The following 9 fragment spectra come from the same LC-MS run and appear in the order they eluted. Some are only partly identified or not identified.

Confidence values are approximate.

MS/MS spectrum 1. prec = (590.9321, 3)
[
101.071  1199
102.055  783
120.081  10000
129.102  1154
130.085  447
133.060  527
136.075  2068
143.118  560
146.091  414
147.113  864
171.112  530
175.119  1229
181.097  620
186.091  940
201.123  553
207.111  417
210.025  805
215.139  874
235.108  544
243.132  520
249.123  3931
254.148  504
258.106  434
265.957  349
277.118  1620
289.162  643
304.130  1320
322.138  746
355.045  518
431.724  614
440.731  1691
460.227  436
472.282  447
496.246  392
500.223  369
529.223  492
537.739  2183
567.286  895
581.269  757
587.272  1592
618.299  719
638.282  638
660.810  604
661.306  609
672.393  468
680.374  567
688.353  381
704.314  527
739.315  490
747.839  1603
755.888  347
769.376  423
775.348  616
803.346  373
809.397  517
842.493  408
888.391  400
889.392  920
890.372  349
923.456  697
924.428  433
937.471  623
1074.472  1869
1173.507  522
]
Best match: FESSFVGQNH[Carbamidomethyl]YENR 0.60; or FESSFVGQNHYE[Carbamidomethyl]NR 0.15; or none of these 0.25
Peak labels (top candidate):
[
101.071  1199 = imm Q
102.055  783 = imm E
120.081  10000 = imm F
129.102  1154 = none
130.085  447 = none
133.060  527 = none
136.075  2068 = imm Y
143.118  560 = none
146.091  414 = none
147.113  864 = none
171.112  530 = none
175.119  1229 = y1
181.097  620 = none
186.091  940 = none
201.123  553 = none
207.111  417 = internal-SF-28
210.025  805 = none
215.139  874 = none
235.108  544 = internal-SF
243.132  520 = none
249.123  3931 = a2
254.148  504 = none
258.106  434 = none
265.957  349 = none
277.118  1620 = b2
289.162  643 = y2
304.130  1320 = internal-SSF-18
322.138  746 = internal-SSF
355.045  518 = none
431.724  614 = none
440.731  1691 = none
460.227  436 = none
472.282  447 = none
496.246  392 = none
500.223  369 = y7-18^2
529.223  492 = y8-17^2
537.739  2183 = y8^2
567.286  895 = none
581.269  757 = y4
587.272  1592 = y9^2
618.299  719 = none
638.282  638 = none
660.810  604 = y10^2
661.306  609 = y10^2 13C
672.393  468 = none
680.374  567 = none
688.353  381 = none
704.314  527 = none
739.315  490 = none
747.839  1603 = y12^2
755.888  347 = none
769.376  423 = none
775.348  616 = y5
803.346  373 = none
809.397  517 = none
842.493  408 = none
888.391  400 = none
889.392  920 = y6
890.372  349 = none
923.456  697 = none
924.428  433 = none
937.471  623 = none
1074.472  1869 = y8
1173.507  522 = none
]

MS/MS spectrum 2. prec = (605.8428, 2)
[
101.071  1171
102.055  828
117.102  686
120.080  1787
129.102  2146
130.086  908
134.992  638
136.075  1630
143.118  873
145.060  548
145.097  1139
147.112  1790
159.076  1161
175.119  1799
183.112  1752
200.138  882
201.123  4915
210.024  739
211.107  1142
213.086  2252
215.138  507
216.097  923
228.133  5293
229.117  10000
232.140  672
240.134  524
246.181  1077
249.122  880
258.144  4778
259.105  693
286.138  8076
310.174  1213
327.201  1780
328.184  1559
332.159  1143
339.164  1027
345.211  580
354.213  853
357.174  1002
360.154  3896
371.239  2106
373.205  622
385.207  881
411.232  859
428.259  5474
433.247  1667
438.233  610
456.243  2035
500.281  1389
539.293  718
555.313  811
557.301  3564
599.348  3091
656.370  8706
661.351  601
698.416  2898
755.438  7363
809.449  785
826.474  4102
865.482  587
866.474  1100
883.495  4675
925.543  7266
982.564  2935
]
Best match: VEVQVVE[Carbamidomethyl]PVR 0.65; or none of these 0.35
Peak labels:
[
101.071  1171 = imm Q
102.055  828 = imm E
117.102  686 = none
120.080  1787 = none
129.102  2146 = none
130.086  908 = none
134.992  638 = none
136.075  1630 = none
143.118  873 = none
145.060  548 = none
145.097  1139 = none
147.112  1790 = none
159.076  1161 = none
175.119  1799 = y1
183.112  1752 = none
200.138  882 = internal-VQ-28
201.123  4915 = a2
210.024  739 = none
211.107  1142 = b2-18
213.086  2252 = none
215.138  507 = none
216.097  923 = none
228.133  5293 = internal-VQ
229.117  10000 = b2
232.140  672 = none
240.134  524 = none
246.181  1077 = none
249.122  880 = none
258.144  4778 = internal-VE[Carbamidomethyl]-28
259.105  693 = none
286.138  8076 = internal-VE[Carbamidomethyl]
310.174  1213 = b3-18
327.201  1780 = internal-VQV
328.184  1559 = b3
332.159  1143 = none
339.164  1027 = internal-EVQ-18
345.211  580 = none
354.213  853 = y3-17
357.174  1002 = internal-EVQ
360.154  3896 = none
371.239  2106 = y3
373.205  622 = none
385.207  881 = internal-VVE[Carbamidomethyl]
411.232  859 = none
428.259  5474 = none
433.247  1667 = y7-18^2
438.233  610 = b4-18
456.243  2035 = b4
500.281  1389 = none
539.293  718 = y4-18
555.313  811 = b5
557.301  3564 = y4
599.348  3091 = none
656.370  8706 = y5
661.351  601 = none
698.416  2898 = none
755.438  7363 = y6
809.449  785 = none
826.474  4102 = none
865.482  587 = y7-18
866.474  1100 = y7-17
883.495  4675 = y7
925.543  7266 = none
982.564  2935 = y8
]

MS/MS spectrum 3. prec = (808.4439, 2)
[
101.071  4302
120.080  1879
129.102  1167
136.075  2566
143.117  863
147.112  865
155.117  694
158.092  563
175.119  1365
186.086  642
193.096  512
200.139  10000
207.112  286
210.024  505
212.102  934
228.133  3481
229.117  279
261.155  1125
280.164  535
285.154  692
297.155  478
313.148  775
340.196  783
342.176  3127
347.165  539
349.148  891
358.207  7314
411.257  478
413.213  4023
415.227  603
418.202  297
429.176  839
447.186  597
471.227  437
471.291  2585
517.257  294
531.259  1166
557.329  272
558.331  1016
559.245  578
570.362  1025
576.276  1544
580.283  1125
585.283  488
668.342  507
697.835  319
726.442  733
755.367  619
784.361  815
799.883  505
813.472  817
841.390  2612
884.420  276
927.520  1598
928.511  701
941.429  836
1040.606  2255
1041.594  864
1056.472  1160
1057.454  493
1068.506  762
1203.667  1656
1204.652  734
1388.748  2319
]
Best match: [Carbamidomethyl]-AVNAYLNSGVVLPNK 0.70; or none of these 0.30
Peak labels:
[
101.071  4302 = a1
120.080  1879 = none
129.102  1167 = y1-18
136.075  2566 = imm Y
143.117  863 = none
147.112  865 = y1
155.117  694 = none
158.092  563 = internal-NA-28
175.119  1365 = none
186.086  642 = internal-NA
193.096  512 = none
200.139  10000 = a2
207.112  286 = none
210.024  505 = none
212.102  934 = internal-PN
228.133  3481 = b2
229.117  279 = none
261.155  1125 = y2
280.164  535 = none
285.154  692 = internal-VNA
297.155  478 = none
313.148  775 = none
340.196  783 = y3-18
342.176  3127 = b3
347.165  539 = none
349.148  891 = internal-NAY
358.207  7314 = y3
411.257  478 = none
413.213  4023 = b4
415.227  603 = none
418.202  297 = none
429.176  839 = none
447.186  597 = none
471.227  437 = none
471.291  2585 = y4
517.257  294 = none
531.259  1166 = none
557.329  272 = none
558.331  1016 = none
559.245  578 = b5-17
570.362  1025 = y5
576.276  1544 = b5
580.283  1125 = none
585.283  488 = none
668.342  507 = none
697.835  319 = none
726.442  733 = y7
755.367  619 = none
784.361  815 = none
799.883  505 = none
813.472  817 = y8
841.390  2612 = none
884.420  276 = none
927.520  1598 = y9
928.511  701 = none
941.429  836 = none
1040.606  2255 = y10
1041.594  864 = none
1056.472  1160 = none
1057.454  493 = none
1068.506  762 = none
1203.667  1656 = y11
1204.652  734 = none
1388.748  2319 = y13
]

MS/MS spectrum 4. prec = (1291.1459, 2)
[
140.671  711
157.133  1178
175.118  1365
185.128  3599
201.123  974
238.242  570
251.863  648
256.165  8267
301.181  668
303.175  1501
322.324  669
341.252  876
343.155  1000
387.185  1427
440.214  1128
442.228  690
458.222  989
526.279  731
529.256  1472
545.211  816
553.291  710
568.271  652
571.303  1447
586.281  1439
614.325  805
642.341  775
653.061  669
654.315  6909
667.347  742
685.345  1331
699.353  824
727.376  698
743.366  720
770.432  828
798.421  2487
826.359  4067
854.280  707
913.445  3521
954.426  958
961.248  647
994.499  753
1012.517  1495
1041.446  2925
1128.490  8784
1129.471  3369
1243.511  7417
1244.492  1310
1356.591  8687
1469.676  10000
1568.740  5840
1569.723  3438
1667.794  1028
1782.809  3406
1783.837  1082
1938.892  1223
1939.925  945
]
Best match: LAALSDAGVDVVILDSSQGDSTYQR isolated at M+1 0.99
Calculated monoisotopic mass: 2579.2715 Da
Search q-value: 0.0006
Taxon: Dictyostelium discoideum
Peak labels:
[
140.671  711 = none
157.133  1178 = a2
175.118  1365 = y1
185.128  3599 = b2
201.123  974 = internal-LS
238.242  570 = none
251.863  648 = none
256.165  8267 = b3
301.181  668 = none
303.175  1501 = y2
322.324  669 = none
341.252  876 = none
343.155  1000 = internal-DAGV
387.185  1427 = internal-ALSD
440.214  1128 = none
442.228  690 = none
458.222  989 = none
526.279  731 = none
529.256  1472 = none
545.211  816 = none
553.291  710 = b6-18
568.271  652 = none
571.303  1447 = b6
586.281  1439 = none
614.325  805 = none
642.341  775 = b7
653.061  669 = none
654.315  6909 = y5
667.347  742 = none
685.345  1331 = none
699.353  824 = b8
727.376  698 = none
743.366  720 = none
770.432  828 = a9
798.421  2487 = b9
826.359  4067 = y7
854.280  707 = none
913.445  3521 = b10
954.426  958 = y8
961.248  647 = none
994.499  753 = b11-18
1012.517  1495 = b11
1041.446  2925 = y9
1128.490  8784 = y10
1129.471  3369 = none
1243.511  7417 = y11
1244.492  1310 = none
1356.591  8687 = y12
1469.676  10000 = y13
1568.740  5840 = y14
1569.723  3438 = none
1667.794  1028 = y15
1782.809  3406 = y16
1783.837  1082 = none
1938.892  1223 = y18
1939.925  945 = none
]

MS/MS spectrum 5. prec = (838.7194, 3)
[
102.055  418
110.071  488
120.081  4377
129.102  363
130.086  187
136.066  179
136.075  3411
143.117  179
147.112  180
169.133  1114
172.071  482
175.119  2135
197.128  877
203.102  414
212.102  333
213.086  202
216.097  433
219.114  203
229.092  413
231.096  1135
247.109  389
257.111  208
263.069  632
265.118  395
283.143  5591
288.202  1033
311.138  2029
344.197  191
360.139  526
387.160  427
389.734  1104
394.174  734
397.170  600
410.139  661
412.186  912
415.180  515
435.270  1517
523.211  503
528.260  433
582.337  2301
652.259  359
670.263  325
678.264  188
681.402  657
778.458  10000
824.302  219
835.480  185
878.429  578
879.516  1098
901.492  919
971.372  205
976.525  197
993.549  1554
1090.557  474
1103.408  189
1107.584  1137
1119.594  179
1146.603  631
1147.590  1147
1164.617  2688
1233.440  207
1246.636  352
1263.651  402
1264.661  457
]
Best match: FYTEEGNFDM[Oxidation]VGNNTPVFFIR isolated at M+1 0.98
Calculated monoisotopic mass: 2512.1369 Da
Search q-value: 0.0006
Taxon: Dictyostelium discoideum
Peak labels:
[
102.055  418 = imm E
110.071  488 = none
120.081  4377 = imm F
129.102  363 = none
130.086  187 = none
136.066  179 = none
136.075  3411 = imm Y
143.117  179 = none
147.112  180 = none
169.133  1114 = internal-PV-28
172.071  482 = internal-GN
175.119  2135 = y1
197.128  877 = internal-PV
203.102  414 = internal-TE-28
212.102  333 = none
213.086  202 = internal-TE-18
216.097  433 = internal-NT
219.114  203 = internal-M[Oxidation]V-28
229.092  413 = internal-NN
231.096  1135 = internal-TE
247.109  389 = internal-M[Oxidation]V
257.111  208 = none
263.069  632 = internal-DM[Oxidation]
265.118  395 = internal-YT
283.143  5591 = a2
288.202  1033 = y2
311.138  2029 = b2
344.197  191 = internal-PVF
360.139  526 = internal-TEE
387.160  427 = internal-GNNT
389.734  1104 = y6^2
394.174  734 = b3-18
397.170  600 = none
410.139  661 = internal-FDM[Oxidation]
412.186  912 = b3
415.180  515 = none
435.270  1517 = y3
523.211  503 = b4-18
528.260  433 = none
582.337  2301 = y4
652.259  359 = b5-18
670.263  325 = b5
678.264  188 = none
681.402  657 = y5
778.458  10000 = y6
824.302  219 = b7-17
835.480  185 = none
878.429  578 = none
879.516  1098 = y7
901.492  919 = none
971.372  205 = b8-17
976.525  197 = y8-17
993.549  1554 = y8
1090.557  474 = y9-17
1103.408  189 = none
1107.584  1137 = y9
1119.594  179 = none
1146.603  631 = y10-18
1147.590  1147 = y10-17
1164.617  2688 = y10
1233.440  207 = b10-17
1246.636  352 = none
1263.651  402 = none
1264.661  457 = none
]

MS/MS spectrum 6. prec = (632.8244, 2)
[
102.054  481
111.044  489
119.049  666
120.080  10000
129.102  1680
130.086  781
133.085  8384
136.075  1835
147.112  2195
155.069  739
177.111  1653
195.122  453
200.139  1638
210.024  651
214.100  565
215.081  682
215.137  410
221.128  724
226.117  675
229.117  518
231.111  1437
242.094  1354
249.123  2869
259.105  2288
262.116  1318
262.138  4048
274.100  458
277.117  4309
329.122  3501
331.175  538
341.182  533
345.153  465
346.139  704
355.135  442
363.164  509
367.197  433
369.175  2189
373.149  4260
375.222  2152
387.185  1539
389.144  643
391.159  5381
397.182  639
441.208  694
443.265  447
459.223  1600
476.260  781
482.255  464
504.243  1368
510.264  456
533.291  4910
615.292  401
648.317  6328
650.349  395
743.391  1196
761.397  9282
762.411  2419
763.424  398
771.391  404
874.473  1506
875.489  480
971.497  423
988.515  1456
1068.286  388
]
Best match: [Formyl]-TFNILDGTIDK 0.75; or T[Formyl]FNILDGTIDK 0.10; or none of these 0.15
Taxon: Dictyostelium discoideum
Peak labels (top candidate):
[
102.054  481 = a1
111.044  489 = none
119.049  666 = none
120.080  10000 = imm F
129.102  1680 = y1-18
130.086  781 = y1-17
133.085  8384 = none
136.075  1835 = none
147.112  2195 = y1
155.069  739 = none
177.111  1653 = none
195.122  453 = none
200.139  1638 = none
210.024  651 = none
214.100  565 = none
215.081  682 = none
215.137  410 = internal-TI
221.128  724 = none
226.117  675 = none
229.117  518 = internal-LD
231.111  1437 = none
242.094  1354 = none
249.123  2869 = a2
259.105  2288 = b2-18
262.116  1318 = internal-FN
262.138  4048 = y2
274.100  458 = internal-DGT
277.117  4309 = b2
329.122  3501 = none
331.175  538 = none
341.182  533 = none
345.153  465 = none
346.139  704 = none
355.135  442 = none
363.164  509 = a3
367.197  433 = none
369.175  2189 = none
373.149  4260 = b3-18
375.222  2152 = y3
387.185  1539 = internal-LDGT
389.144  643 = none
391.159  5381 = b3
397.182  639 = none
441.208  694 = none
443.265  447 = none
459.223  1600 = none
476.260  781 = none
482.255  464 = none
504.243  1368 = b4
510.264  456 = none
533.291  4910 = y5
615.292  401 = none
648.317  6328 = y6
650.349  395 = none
743.391  1196 = y7-18
761.397  9282 = y7
762.411  2419 = none
763.424  398 = none
771.391  404 = none
874.473  1506 = none
875.489  480 = none
971.497  423 = y9-17
988.515  1456 = none
1068.286  388 = none
]

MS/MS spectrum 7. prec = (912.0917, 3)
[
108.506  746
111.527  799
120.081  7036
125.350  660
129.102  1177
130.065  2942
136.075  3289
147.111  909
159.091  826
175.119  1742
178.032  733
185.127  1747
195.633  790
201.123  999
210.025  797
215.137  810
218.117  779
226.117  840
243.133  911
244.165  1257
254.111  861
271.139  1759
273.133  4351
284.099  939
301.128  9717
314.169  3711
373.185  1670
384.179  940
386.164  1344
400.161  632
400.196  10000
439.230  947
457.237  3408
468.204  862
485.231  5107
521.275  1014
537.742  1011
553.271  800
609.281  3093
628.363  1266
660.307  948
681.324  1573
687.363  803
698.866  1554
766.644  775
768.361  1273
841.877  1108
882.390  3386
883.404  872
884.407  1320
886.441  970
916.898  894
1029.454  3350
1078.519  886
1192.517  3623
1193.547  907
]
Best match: NWVPSSNVPATLQ[Deamidated]M[Oxidation]YFNSGANTYR 0.60; or NWVPSSNVPATLQM[Oxidation]YFNSGANTYR isolated at M+1 0.15; or NWVPSSN[Deamidated]VPATLQM[Oxidation]YFNSGANTYR 0.15
Taxon: Dictyostelium discoideum
Peak labels (top candidate):
[
108.506  746 = none
111.527  799 = none
120.081  7036 = imm F
125.350  660 = none
129.102  1177 = none
130.065  2942 = none
136.075  3289 = imm Y
147.111  909 = none
159.091  826 = imm W
175.119  1742 = y1
178.032  733 = none
185.127  1747 = none
195.633  790 = none
201.123  999 = none
210.025  797 = none
215.137  810 = internal-TL
218.117  779 = none
226.117  840 = none
243.133  911 = internal-LQ[Deamidated]
244.165  1257 = none
254.111  861 = none
271.139  1759 = none
273.133  4351 = a2
284.099  939 = b2-17
301.128  9717 = b2
314.169  3711 = none
373.185  1670 = none
384.179  940 = none
386.164  1344 = internal-PSSN
400.161  632 = none
400.196  10000 = b3
439.230  947 = y3
457.237  3408 = none
468.204  862 = none
485.231  5107 = internal-PSSNV
521.275  1014 = none
537.742  1011 = none
553.271  800 = y4
609.281  3093 = none
628.363  1266 = none
660.307  948 = none
681.324  1573 = y6
687.363  803 = none
698.866  1554 = none
766.644  775 = none
768.361  1273 = y7
841.877  1108 = y14^2
882.390  3386 = y8
883.404  872 = none
884.407  1320 = none
886.441  970 = none
916.898  894 = none
1029.454  3350 = none
1078.519  886 = none
1192.517  3623 = y10
1193.547  907 = none
]

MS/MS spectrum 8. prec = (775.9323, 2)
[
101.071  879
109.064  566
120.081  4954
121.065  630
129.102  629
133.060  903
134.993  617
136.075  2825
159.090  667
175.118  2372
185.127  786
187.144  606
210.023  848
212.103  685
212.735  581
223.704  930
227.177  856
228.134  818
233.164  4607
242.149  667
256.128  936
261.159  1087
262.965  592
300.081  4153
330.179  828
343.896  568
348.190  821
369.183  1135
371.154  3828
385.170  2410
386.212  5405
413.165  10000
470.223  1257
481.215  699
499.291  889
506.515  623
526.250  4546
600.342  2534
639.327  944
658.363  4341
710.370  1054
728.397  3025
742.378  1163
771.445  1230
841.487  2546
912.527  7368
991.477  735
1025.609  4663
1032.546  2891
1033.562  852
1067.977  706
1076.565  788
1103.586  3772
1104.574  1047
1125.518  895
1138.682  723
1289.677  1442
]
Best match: FISVANFIPLSWR isolated at M+1 0.99
Calculated monoisotopic mass: 1548.8453 Da
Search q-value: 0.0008
Taxon: Dictyostelium discoideum
Peak labels:
[
101.071  879 = none
109.064  566 = none
120.081  4954 = imm F
121.065  630 = none
129.102  629 = none
133.060  903 = none
134.993  617 = none
136.075  2825 = none
159.090  667 = imm W
175.118  2372 = y1
185.127  786 = none
187.144  606 = none
210.023  848 = none
212.103  685 = none
212.735  581 = none
223.704  930 = none
227.177  856 = none
228.134  818 = none
233.164  4607 = a2
242.149  667 = none
256.128  936 = none
261.159  1087 = b2
262.965  592 = none
300.081  4153 = none
330.179  828 = b3-18
343.896  568 = none
348.190  821 = b3
369.183  1135 = none
371.154  3828 = none
385.170  2410 = none
386.212  5405 = none
413.165  10000 = none
470.223  1257 = none
481.215  699 = none
499.291  889 = none
506.515  623 = none
526.250  4546 = none
600.342  2534 = none
639.327  944 = none
658.363  4341 = y5
710.370  1054 = none
728.397  3025 = none
742.378  1163 = none
771.445  1230 = y6
841.487  2546 = none
912.527  7368 = none
991.477  735 = none
1025.609  4663 = none
1032.546  2891 = y8
1033.562  852 = none
1067.977  706 = none
1076.565  788 = none
1103.586  3772 = y9
1104.574  1047 = none
1125.518  895 = none
1138.682  723 = none
1289.677  1442 = y11
]

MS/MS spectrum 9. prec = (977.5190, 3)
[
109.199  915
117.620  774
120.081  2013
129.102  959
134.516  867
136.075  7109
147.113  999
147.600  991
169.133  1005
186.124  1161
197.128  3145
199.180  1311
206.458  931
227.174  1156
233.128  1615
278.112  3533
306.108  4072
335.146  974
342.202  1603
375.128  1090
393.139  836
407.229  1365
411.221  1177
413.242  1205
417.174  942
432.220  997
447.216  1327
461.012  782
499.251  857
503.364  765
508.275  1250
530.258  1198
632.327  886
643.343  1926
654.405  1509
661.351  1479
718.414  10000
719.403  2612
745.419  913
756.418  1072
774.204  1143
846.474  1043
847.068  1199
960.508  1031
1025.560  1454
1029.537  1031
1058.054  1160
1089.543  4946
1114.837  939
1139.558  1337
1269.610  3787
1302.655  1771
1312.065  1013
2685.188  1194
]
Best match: ILDAFTIWSPVVDGINVNEQPLTM[Oxidation]IK isolated at M+1 0.90
Calculated monoisotopic mass: 2928.5307 Da
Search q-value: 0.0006
Taxon: Dictyostelium discoideum
Peak labels:
[
109.199  915 = none
117.620  774 = none
120.081  2013 = imm F
129.102  959 = y1-18
134.516  867 = none
136.075  7109 = none
147.113  999 = y1
147.600  991 = none
169.133  1005 = none
186.124  1161 = none
197.128  3145 = none
199.180  1311 = a2
206.458  931 = none
227.174  1156 = b2
233.128  1615 = none
278.112  3533 = none
306.108  4072 = none
335.146  974 = none
342.202  1603 = b3
375.128  1090 = none
393.139  836 = none
407.229  1365 = y3
411.221  1177 = internal-PVVD
413.242  1205 = b4
417.174  942 = none
432.220  997 = none
447.216  1327 = none
461.012  782 = none
499.251  857 = none
503.364  765 = none
508.275  1250 = y4
530.258  1198 = none
632.327  886 = none
643.343  1926 = b6-18
654.405  1509 = none
661.351  1479 = b6
718.414  10000 = y6
719.403  2612 = none
745.419  913 = none
756.418  1072 = b7-18
774.204  1143 = none
846.474  1043 = y7
847.068  1199 = none
960.508  1031 = b8
1025.560  1454 = y9-64
1029.537  1031 = b9-18
1058.054  1160 = none
1089.543  4946 = y9
1114.837  939 = none
1139.558  1337 = none
1269.610  3787 = none
1302.655  1771 = y11
1312.065  1013 = none
2685.188  1194 = none
]

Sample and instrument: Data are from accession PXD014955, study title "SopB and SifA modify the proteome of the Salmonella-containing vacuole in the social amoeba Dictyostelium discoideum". The study's record names Dictyostelium discoideum and Salmonella enterica subsp. enterica serovar Typhimurium str. 14028S. Sample details: fraction: gel slice 5. The protein sample was treated with trypsin for digestion. Tandem mass spectra were obtained on Q Exactive by means of HCD fragmentation.